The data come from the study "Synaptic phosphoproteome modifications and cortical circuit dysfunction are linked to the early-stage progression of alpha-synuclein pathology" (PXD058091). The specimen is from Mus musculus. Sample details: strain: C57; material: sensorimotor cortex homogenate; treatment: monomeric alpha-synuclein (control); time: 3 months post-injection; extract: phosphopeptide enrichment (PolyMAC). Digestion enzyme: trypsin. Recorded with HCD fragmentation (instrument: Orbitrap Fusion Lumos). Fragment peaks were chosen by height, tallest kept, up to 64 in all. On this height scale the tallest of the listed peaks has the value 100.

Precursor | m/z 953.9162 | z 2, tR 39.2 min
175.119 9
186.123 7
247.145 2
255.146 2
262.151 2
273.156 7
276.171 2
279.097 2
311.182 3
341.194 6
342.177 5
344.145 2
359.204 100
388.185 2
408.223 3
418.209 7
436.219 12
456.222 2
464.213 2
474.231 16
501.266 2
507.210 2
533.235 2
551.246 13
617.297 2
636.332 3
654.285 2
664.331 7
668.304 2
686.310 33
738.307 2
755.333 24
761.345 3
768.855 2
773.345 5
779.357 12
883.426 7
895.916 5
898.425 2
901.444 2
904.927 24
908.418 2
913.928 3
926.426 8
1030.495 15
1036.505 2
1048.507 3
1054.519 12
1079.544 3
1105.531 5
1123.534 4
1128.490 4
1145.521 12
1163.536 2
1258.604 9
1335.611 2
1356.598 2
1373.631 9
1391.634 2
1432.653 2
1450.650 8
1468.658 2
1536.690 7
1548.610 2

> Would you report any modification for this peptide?
Yes. Modification entry: phosphorylation on S10.

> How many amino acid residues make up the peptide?
It contains 16 residues.

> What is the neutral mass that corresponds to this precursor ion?
1905.818 Da, the result of (m/z minus 1.00728) times 2.

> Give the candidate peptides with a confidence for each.
  SGKYDLDFKS(ph)PDDPSR	99%

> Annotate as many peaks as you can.
ion	m/z
y1	175.119
y2	262.151
y3	359.204
y4	474.231
y6	686.310
b3	273.156
b4	436.219
b5	551.246
b6	664.331
b7	779.357
b8	926.426
b9	1054.519
y3-H2O	341.194
y3-NH3	342.177
y4-H2O	456.222
y6-H2O	668.304
y7-H3PO4	755.333
y8-H3PO4	883.426
y9-H3PO4	1030.495
y10-H3PO4	1145.521
y11-H3PO4	1258.604
y12-H3PO4	1373.631
y13-H3PO4	1536.690
y13-H3PO4++	768.855
b3-H2O	255.146
b4-H2O	418.209
b5-H2O	533.235
b7-H2O	761.345
b8-H2O	908.418
b9-H2O	1036.505
b10-H3PO4	1123.534
b12-H3PO4	1335.611
b13-H3PO4	1450.650
a4	408.223
a6	636.332
a8	898.425
parent-H3PO4++	904.927
int. GK	186.123
int. FK	276.171
int. YD	279.097
int. DLD	344.145
int. GKYD	464.213
int. YDLD	507.210

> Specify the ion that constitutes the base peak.
m/z 359.204 is labelled y3, which refers to the last 3 residues (PSR), charge 1+.